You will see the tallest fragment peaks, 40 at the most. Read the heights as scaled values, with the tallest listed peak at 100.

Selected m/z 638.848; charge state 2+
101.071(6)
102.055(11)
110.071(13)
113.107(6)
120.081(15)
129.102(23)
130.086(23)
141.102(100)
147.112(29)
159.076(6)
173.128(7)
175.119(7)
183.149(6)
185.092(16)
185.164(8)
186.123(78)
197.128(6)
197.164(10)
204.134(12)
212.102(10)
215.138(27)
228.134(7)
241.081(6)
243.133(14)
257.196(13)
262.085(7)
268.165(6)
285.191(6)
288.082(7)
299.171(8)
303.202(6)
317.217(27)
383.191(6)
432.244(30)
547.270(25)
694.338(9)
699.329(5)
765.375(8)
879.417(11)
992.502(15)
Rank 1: (cam)-KVINAFDDGLK
Confidence in the match: moderate
Runners-up: K(cam)VINAFDDGLK (very weak)
Same sequence; the site is what is uncertain.
Measured neutral mass: 1275.681 Da
Interpreted peaks under the best match:
immonium F 120.081
y1-18 129.102
y1-17 130.086
y1 147.112
b1 186.123
int. IN 228.134
a2 257.196
b2-17 268.165
b2 285.191
int. DDG 288.082
int. INA 299.171
y3 317.217
y7^2 383.191
y4 432.244
y5 547.270
y6 694.338
y7 765.375
y8 879.417
y9 992.502

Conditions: Taxon: Rattus norvegicus. Sample conditions: method: nanoLC-MS/MS, data-dependent acquisition, label-free. Digestion: trypsin.